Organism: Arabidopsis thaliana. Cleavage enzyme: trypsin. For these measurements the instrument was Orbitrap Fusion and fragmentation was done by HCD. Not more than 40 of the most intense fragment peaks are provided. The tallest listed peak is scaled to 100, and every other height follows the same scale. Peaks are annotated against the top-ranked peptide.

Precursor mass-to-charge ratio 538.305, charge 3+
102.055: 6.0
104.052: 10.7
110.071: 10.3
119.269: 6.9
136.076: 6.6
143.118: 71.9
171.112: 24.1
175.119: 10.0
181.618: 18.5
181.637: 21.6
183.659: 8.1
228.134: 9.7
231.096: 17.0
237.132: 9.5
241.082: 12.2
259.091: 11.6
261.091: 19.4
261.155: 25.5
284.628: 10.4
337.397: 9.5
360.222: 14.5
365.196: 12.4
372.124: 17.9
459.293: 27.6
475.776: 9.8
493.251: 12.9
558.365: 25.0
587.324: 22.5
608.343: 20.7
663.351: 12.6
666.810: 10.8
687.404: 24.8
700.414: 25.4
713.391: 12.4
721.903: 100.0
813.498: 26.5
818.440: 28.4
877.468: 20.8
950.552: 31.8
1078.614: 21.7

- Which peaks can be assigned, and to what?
  175.119 [y1] | 587.324 [y5] | 700.414 [y6] | 813.498 [y7] | 950.552 [y8] | 475.776 [y8(2+)] | 1078.614 [y9] | 608.343 [y10(2+)] | 721.903 [y13(2+)] | 171.112 [b2] | 228.134 [b3] | 663.351 [b7] | 713.391 [y13-17(2+)] | 143.118 [a2] | 365.196 [internal VHQ] | 110.071 [H immonium]

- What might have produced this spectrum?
  AVGAVHQHLIQNGLR - firm

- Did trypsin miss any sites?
  None present.

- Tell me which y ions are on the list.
  y1, y5, y6, y7, y8, y9, y10 and y13.

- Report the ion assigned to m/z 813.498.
  The ion observed at m/z 813.498 is y7. It represents the last 7 residues (LIQNGLR), charge 1+.

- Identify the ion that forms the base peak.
  At m/z 721.903 the ion is y13(2+), which denotes the last 13 residues (GAVHQHLIQNGLR), charge 2+.